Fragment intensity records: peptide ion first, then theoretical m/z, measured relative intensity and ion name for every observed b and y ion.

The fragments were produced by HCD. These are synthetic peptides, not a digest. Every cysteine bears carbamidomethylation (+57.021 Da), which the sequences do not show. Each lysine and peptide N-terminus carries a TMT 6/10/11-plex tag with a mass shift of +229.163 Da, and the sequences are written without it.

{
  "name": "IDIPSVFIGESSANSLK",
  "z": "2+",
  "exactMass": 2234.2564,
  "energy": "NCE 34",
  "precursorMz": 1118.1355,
  "mz_array": [343.254,376.276,458.281,489.360,571.365,576.392,668.418,690.435,755.450,761.472,832.956,848.504,854.518,935.536,1001.587,1064.578,1114.671,1121.600,1171.692,1234.684,1300.735,1381.752,1387.767,1480.821,1567.853,1659.879,1664.906,1777.990,1893.017],
  "intensity_array": [130,200,1000,60,570,80,40,70,60,50,30,50,110,90,100,30,90,200,10,70,40,110,10,20,20,10,180,40,20],
  "annotation": ["b1","y1","b2","y2","b3","y3","b4","y4","b5","y5","y14++","y6","b6","y7","b7","y8","b8","y9","b9","y10","b10","y11","b11","y12","y13","b14","y14","y15","y16"]
}

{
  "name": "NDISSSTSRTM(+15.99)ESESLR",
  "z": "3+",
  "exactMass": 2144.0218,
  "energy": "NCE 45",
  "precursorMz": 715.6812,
  "mz_array": [175.119,288.203,344.213,375.235,459.240,504.278,572.324,589.304,591.310,659.356,720.352,746.388,833.420,934.468,1021.500],
  "intensity_array": [1000,120,120,340,980,100,370,40,260,260,150,240,100,70,70],
  "annotation": ["y1","y2","b1","y3","b2","y4","b3","b9++","y5","b4","y6","b5","b6","b7","b8"]
}

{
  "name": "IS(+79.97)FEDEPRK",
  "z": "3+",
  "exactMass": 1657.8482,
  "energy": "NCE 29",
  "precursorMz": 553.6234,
  "mz_array": [315.218,343.254,376.276,379.740,437.253,501.775,510.253,575.309,786.364,901.391,1030.433],
  "intensity_array": [1000,40,50,480,140,20,20,150,20,50,50],
  "annotation": ["y3++","b1","y1","y4++","y5++","y6++","b2","y7++","b4","b5","b6"]
}

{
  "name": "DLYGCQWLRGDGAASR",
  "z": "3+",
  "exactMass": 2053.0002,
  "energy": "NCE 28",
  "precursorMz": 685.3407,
  "mz_array": [175.119,262.151,333.188,345.197,451.744,458.281,461.247,544.783,608.813,621.345,633.295,678.366,711.364,717.339,797.388,798.870,825.898,838.397,855.412,861.417,896.936,940.452,966.455,1152.535],
  "intensity_array": [414,61,20,313,51,151,1000,51,30,131,354,111,242,131,990,151,81,81,374,252,283,303,172,61],
  "annotation": ["y1","y2","y3","b1","y9++","b2","y5","y10++","y11++","b3","y7","b4","b9++","y13++","b11++","y14++","b12++","b5","y15++","b13++","b14++","b15++","b6","b7"]
}